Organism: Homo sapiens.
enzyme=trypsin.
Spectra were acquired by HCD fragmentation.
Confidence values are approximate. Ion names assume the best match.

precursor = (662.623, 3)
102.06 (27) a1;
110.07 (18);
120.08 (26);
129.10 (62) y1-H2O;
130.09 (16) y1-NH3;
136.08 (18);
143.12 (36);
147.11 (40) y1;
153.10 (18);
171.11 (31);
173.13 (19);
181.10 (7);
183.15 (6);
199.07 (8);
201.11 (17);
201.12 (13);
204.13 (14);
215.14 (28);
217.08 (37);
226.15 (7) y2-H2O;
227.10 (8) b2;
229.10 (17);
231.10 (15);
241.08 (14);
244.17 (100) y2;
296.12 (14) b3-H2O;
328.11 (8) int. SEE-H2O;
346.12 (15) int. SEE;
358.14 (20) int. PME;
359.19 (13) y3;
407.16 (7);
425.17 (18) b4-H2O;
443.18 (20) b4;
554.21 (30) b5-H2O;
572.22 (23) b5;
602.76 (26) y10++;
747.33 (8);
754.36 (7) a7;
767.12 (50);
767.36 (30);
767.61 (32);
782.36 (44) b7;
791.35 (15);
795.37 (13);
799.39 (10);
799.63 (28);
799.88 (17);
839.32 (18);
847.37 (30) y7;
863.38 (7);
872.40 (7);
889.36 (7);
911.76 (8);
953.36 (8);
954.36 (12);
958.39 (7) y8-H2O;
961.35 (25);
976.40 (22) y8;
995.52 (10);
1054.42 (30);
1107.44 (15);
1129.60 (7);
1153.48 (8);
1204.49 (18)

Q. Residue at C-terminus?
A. Lysine (K)

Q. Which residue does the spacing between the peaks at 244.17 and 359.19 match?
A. Gap 115.02: aspartate (D), residue mass 115.03.

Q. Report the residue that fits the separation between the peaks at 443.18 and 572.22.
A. The spacing comes out at 129.04. That corresponds to glutamate (E), residue mass 129.04.

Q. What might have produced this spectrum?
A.
1) EPSEEPLPMETEEEDPK (confident, 99%)

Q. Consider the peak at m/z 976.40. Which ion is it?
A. The ion observed at m/z 976.40 is y8. It represents the last 8 residues (ETEEEDPK), charge 1+.

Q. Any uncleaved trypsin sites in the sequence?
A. None were missed.

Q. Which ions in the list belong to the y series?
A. y1, y2, y3, y7, y8 and y10.